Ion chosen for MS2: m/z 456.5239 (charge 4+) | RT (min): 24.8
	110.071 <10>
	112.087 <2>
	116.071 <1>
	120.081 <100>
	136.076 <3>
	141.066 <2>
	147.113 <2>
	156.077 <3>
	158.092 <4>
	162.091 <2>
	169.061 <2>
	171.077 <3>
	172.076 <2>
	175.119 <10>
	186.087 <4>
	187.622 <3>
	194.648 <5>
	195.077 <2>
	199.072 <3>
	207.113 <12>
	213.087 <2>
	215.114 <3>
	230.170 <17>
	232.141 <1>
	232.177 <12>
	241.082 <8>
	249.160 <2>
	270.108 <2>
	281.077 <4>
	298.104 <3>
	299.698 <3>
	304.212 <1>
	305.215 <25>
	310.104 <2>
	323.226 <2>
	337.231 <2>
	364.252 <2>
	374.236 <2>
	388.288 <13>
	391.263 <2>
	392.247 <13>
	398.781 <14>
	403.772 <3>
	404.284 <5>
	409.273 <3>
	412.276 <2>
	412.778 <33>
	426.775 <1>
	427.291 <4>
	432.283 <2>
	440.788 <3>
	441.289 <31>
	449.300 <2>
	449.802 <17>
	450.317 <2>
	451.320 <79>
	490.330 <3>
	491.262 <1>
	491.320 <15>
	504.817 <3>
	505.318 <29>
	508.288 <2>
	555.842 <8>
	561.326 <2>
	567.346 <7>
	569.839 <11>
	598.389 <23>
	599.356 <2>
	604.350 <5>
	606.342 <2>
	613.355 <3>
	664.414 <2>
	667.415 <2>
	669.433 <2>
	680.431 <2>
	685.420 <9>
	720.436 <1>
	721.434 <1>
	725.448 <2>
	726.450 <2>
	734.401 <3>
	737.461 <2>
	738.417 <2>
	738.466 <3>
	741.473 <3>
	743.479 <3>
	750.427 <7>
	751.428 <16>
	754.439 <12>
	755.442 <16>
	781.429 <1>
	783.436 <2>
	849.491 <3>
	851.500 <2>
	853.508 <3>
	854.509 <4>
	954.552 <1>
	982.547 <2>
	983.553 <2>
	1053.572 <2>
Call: [+304.2071]-SK[+304.2071]GQESFK[+304.2071]
Certainty: 99%
Next best: none
Precursor mass error: -5.8 ppm | Matched intensity: 53% | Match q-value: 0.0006 | From protein: Nucleophosmin (NPM1, P06748) | Measured neutral mass: 1822.066 Da
Explained peaks: 120.08 [imm(F)]; 158.09 [internal-GQ-CO]; 186.09 [internal-GQ]; 299.70 [y2(2+)]; 305.22 [intact tag]; 364.25 [a1]; 392.25 [b1]; 403.77 [b2-H2O(2+)]; 412.78 [b2(2+)]; 432.28 [b3-H2O(2+)]; 441.29 [b3(2+)]; 451.32 [y1]; 490.33 [internal-K[+304.2071]G]; 505.32 [b4(2+)]; 561.33 [b5-NH3(2+)]; 569.84 [b5(2+)]; 598.39 [y2]; 604.35 [b6-H2O(2+)]; 613.36 [b6(2+)]; 667.42 [y3-H2O]; 685.42 [y3]

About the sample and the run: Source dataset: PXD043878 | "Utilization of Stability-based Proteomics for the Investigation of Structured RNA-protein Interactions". Organism: Homo sapiens. Experimental condition: strain: LNCaP; material: nuclear lysate. The sample was digested using trypsin. Fragmentation was carried out by HCD, with Orbitrap Exploris 480 as the instrument.